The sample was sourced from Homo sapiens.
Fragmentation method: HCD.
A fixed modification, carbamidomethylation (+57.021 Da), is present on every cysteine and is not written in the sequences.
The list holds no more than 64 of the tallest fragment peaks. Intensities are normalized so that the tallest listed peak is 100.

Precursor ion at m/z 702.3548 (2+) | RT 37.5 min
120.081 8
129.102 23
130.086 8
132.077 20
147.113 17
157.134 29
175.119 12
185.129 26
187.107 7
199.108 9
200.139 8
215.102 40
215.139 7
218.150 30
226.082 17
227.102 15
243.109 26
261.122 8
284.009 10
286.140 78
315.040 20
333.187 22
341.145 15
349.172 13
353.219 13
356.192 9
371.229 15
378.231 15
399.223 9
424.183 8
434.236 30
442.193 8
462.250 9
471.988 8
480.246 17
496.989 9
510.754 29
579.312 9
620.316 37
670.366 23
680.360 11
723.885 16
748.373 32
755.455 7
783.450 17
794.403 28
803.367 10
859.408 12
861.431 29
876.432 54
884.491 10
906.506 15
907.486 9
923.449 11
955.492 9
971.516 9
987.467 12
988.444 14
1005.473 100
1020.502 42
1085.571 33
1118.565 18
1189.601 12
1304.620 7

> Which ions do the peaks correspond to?
y1 +R at 175.12 | y3 +GT at 333.19 | y4 +T at 434.24 | y5 +W at 620.32 | y6 +Q at 748.37 | y7 +Q at 876.43 | y8 +E at 1005.47 | y9 +I at 1118.57 | y10 +A at 1189.60 | y11 +D at 1304.62 | b2 +VD at 215.10 | b3 +A at 286.14 | b4 +I at 399.22 | y7-NH3 at 859.41 | y8-H2O at 987.47 | y8-NH3 at 988.44 | a2 at 187.11 | a4 at 371.23 | int AI-CO at 157.13 | int AI at 185.13

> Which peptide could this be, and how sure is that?
VDAIEQQWTGTR
Match probability: 0.90

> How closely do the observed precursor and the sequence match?
Calculation gives m/z 702.3493, hence an error of +7.8 ppm.

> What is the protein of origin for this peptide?
Ankyrin repeat and death domain-containing protein 1A (ANKDD1A, Q495B1), residues 442 to 453.